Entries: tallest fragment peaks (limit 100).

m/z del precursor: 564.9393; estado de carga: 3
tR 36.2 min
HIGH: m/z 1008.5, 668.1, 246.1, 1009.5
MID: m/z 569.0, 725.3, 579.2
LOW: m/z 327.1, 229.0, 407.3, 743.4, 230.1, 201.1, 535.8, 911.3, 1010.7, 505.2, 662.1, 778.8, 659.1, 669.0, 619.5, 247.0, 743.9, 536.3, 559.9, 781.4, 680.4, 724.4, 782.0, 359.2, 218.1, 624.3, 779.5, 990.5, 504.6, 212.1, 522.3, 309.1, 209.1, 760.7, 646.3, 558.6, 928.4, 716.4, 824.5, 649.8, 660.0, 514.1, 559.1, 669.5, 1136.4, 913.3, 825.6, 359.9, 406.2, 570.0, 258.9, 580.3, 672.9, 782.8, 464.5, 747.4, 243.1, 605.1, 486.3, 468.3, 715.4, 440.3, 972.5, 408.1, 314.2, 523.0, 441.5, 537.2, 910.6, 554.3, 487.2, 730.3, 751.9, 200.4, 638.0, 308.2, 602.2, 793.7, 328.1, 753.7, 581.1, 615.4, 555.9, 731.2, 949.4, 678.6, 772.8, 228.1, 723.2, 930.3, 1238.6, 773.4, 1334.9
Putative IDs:
#1 MNLPTKPSGSTGDMTR | almost certain
Chemical formula: C68H117N21O25S2; Calculated monoisotopic mass: 1691.7971 Da; Precursor error: -0.6 ppm; Share of listed intensity explained: 54%; Bonds covered: 12 of 15; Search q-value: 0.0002; Measured neutral mass: 1691.796 Da; Order not shown by the fragments: G9-S10, M14-R16
Marked peaks: y10 1008.5, y13++ 668.1, b2 246.1, y10 13C 1009.5, y11++ 569.0, y5 579.2, y3 407.3, y9 911.3, y4-NH3 or y10++ 505.2, y13-H2O++ 659.1, y12++ 619.5, y15++ 781.4, y6 680.4, y14++ 724.4, b3 359.2, a2 218.1, y4 522.3, y8 824.5, y5 13C 580.3, y3 13C 408.1, b2-H2O 228.1

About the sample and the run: Species of origin: Arabidopsis thaliana. Sample conditions: genotype: DCS6 overexpression (YFP tag); treatment: immunoprecipitation bait DCS6 (YFP tag). Enzyme used for proteolysis: trypsin. Acquired on Orbitrap Fusion with HCD. Low-resolution MS/MS; allow 0.5 m/z on fragment masses.